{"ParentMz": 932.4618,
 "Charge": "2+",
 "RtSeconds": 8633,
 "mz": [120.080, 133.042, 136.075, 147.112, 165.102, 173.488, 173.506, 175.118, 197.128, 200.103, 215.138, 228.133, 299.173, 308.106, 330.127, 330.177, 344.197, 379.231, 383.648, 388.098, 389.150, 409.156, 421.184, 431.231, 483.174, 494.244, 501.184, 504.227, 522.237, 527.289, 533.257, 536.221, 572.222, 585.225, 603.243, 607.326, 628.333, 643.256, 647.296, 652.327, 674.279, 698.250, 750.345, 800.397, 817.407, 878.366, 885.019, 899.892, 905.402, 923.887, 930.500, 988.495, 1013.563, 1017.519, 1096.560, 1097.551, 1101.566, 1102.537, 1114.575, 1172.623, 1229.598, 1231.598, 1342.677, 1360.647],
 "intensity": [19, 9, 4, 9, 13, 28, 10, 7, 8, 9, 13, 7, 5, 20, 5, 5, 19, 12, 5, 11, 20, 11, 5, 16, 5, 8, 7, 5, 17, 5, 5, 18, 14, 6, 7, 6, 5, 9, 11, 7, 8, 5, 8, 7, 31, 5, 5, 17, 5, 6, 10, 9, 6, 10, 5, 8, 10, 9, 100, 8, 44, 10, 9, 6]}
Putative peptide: ITFC[Carbamidomethyl]IDPSLGLNEEQK [99%]
Modified residues: carbamidomethylation on C4
Theoretical neutral mass: 1862.9084 Da
Precursor error: +0.3 ppm
Bond coverage: 10 of 15
Protein match: Isobutyryl-CoA dehydrogenase, mitochondrial (Acad8, Q9D7B6)
Peptide ends: one end was not made by the enzyme
Order not fixed by the main ion series: I1-T2, F3-C4, G10-L11, E13-Q15
Peaks accounted for: F immonium at 120.080; C(cam) immonium at 133.042; y1+ at 147.112; b2-H2O+ at 197.128; b2+ at 215.138; int. LN at 228.133; int. FC[Carbamidomethyl] at 308.106; b3-H2O+ at 344.197; int. C[Carbamidomethyl]ID at 389.150; int. TFC[Carbamidomethyl] at 409.156; a4+ at 494.244; b4-H2O+ at 504.227; b4+ at 522.237; y4+ at 533.257; y5+ at 647.296; b6+ at 750.345; y7+ at 817.407; y8+ at 930.500; y9+ at 1017.519; y10-H2O+ at 1096.560; y10-NH3+ at 1097.551; y10+ at 1114.575; y11+ at 1229.598; y12+ at 1342.677

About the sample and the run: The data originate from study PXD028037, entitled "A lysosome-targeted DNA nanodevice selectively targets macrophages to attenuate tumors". The sample is from Mus musculus. The digesting enzyme was trypsin. The instrument was Orbitrap Fusion Lumos, and the fragmentation method was HCD.